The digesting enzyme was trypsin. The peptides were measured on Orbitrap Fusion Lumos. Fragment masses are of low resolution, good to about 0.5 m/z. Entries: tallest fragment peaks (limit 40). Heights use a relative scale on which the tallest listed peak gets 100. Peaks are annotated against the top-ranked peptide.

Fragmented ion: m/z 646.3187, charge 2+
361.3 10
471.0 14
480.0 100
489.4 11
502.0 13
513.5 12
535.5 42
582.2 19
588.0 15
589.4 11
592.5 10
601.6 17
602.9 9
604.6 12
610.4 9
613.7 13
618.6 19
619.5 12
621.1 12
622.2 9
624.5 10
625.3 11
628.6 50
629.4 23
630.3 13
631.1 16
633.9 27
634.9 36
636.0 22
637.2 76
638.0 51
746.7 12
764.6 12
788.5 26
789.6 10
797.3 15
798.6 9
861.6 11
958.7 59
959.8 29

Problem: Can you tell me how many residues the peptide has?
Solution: Residue count: 11.

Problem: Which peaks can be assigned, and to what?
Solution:
mz,ion
480.0,y8^2
637.2,prec-H2O^2
958.7,y8
959.8,y8+i
861.6,y7
489.4,y4

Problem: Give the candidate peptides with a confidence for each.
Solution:
* GFEPDKETVNR, confident, 99%